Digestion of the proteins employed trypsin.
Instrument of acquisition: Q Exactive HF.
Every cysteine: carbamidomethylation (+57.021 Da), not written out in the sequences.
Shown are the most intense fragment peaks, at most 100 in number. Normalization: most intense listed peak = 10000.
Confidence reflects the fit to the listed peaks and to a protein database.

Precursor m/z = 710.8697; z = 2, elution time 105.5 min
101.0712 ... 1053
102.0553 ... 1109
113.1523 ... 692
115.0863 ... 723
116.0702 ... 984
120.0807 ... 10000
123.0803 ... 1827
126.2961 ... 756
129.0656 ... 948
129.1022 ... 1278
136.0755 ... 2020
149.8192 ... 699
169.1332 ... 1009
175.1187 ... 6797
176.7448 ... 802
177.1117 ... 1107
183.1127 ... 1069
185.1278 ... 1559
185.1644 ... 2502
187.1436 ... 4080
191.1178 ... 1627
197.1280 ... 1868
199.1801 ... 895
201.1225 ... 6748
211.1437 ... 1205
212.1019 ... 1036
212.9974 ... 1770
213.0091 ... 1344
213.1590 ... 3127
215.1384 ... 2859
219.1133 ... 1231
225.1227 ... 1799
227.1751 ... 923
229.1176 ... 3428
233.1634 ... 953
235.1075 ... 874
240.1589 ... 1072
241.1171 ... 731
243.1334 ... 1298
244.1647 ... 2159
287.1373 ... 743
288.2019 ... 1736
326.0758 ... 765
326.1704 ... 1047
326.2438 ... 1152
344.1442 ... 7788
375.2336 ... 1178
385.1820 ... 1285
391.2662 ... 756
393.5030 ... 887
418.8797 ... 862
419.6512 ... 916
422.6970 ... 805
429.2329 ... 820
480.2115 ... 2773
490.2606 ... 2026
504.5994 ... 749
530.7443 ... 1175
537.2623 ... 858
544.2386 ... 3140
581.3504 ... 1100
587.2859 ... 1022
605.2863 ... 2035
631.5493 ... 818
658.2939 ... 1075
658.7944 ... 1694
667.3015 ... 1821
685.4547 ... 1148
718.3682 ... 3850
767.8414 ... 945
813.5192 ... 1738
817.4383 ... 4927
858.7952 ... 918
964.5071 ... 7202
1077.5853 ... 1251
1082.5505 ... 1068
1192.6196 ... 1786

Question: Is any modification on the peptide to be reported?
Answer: Yes. To be listed: deamidation on N9.

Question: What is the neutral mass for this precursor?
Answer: Computed: 1419.725 Da. Method: (m/z − 1.00728) × 2.

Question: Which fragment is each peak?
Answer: {"y1": 175.1187, "y2": 288.2019, "y3": 375.2336, "y4": 490.2606, "y5": 605.2863, "y6": 718.3682, "y7": 817.4383, "y8": 964.5071, "y9": 1077.5853, "y10": 1192.6196, "b2": 229.1176, "b3": 344.1442, "a2": 201.1225, "int. VL-CO": 185.1644, "int. VL": 213.1590, "immonium F": 120.0807}

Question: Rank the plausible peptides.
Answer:
  DLDIFVLDN(deam)SLR - 0.99

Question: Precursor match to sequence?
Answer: Calculation gives m/z 710.8696, hence an error of +0.2 ppm.

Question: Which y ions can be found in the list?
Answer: y1, y2, y3, y4, y5, y6, y7, y8, y9 and y10.

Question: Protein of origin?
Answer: EF-hand domain-containing protein (AWC38_SpisGene4014, A0A2B4SRV3), residues 33 to 44.

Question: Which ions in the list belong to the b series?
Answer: b2 and b3.